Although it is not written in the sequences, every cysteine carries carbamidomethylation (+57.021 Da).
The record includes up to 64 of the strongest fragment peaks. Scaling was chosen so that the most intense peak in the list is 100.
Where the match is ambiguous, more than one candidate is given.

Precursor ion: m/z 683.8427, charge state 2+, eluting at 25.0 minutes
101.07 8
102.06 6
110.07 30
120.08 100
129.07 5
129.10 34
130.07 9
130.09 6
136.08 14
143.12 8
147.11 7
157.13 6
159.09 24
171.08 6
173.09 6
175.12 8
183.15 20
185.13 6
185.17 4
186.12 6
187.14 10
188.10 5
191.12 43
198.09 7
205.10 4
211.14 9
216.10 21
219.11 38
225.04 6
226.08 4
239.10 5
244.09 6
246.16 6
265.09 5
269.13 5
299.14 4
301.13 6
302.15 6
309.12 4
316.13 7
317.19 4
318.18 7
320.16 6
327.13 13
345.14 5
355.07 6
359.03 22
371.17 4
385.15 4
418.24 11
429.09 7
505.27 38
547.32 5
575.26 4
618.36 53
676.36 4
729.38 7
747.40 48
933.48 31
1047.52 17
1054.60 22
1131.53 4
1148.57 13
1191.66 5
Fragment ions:
m/z 246.16: y2 +RA
m/z 317.19: y3 +A
m/z 418.24: y4 +T
m/z 505.27: y5 +S
m/z 618.36: y6 +L
m/z 747.40: y7 +E
m/z 933.48: y8 +W
m/z 1047.52: y9 +N
m/z 1148.57: y10 +T
m/z 219.11: b2 +FA
m/z 320.16: b3 +T
m/z 729.38: y7-H2O
m/z 302.15: b3-H2O
m/z 191.12: a2
m/z 173.09: int(AT)
m/z 188.10: int(TN-CO)
m/z 198.09: int(TN-H2O)
m/z 216.10: int(TN)
m/z 301.13: int(NW)
m/z 316.13: int(WE)
m/z 102.06: imm. E
m/z 120.08: imm. F
m/z 159.09: imm. W
Possible peptides:
#1 FATNWELSTARA: confident, 99%
Formula: C61H91N17O19
Error: +2.3 ppm
Bonds covered: 9 of 11
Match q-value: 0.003
Species: Nitrospira moscoviensis
Measured neutral mass: 1365.671 Da
Specificity: one end was not made by the enzyme

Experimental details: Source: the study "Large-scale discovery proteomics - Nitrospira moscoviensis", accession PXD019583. The sample under study is from Nitrospira moscoviensis. Conditions of this sample: strain: M-1; genome: NZ_CP011801.1; material: cells; medium: NOB mineral salts medium with nitrite; setting: membrane bioreactor, steady state; extract: membrane protein fraction (DDM solubilised). Proteins were proteolysed with trypsin. The mass spectrometer was Q Exactive.